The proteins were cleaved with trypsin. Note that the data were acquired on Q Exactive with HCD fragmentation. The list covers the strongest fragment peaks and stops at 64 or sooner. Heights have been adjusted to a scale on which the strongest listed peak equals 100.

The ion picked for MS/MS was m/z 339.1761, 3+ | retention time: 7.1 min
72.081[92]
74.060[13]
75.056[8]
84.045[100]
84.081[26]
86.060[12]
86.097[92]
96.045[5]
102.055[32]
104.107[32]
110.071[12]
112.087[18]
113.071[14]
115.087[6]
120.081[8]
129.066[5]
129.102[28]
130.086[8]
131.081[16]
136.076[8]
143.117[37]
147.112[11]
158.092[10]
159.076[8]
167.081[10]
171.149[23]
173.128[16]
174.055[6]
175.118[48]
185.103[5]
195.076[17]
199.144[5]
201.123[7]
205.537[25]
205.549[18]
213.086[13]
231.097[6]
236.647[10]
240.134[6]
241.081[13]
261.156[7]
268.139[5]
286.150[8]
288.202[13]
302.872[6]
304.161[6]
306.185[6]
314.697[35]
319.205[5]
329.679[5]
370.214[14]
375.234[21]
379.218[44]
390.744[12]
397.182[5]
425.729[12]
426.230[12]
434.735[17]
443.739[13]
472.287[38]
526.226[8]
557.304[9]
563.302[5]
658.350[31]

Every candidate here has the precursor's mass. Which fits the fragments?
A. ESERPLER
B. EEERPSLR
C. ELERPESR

B, namely EEERPSLR. b and y ions matched: 3 for A, 8 for B and 2 for C.

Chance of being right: 99%
Peak assignments:
imm. E-H2O	84.045
imm. L/I	86.097
a1+	102.055
imm. R-NH3	112.087
y1-NH3+	158.092
y1+	175.118
a2+	231.097
y4++	236.647
b2-H2O+	241.081
y2+	288.202
y5-NH3++	306.185
y5++	314.697
y6-H2O++	370.214
y3+	375.234
y6++	379.218
y7-H2O++	434.735
y7++	443.739
y4+	472.287
b4-H2O+	526.226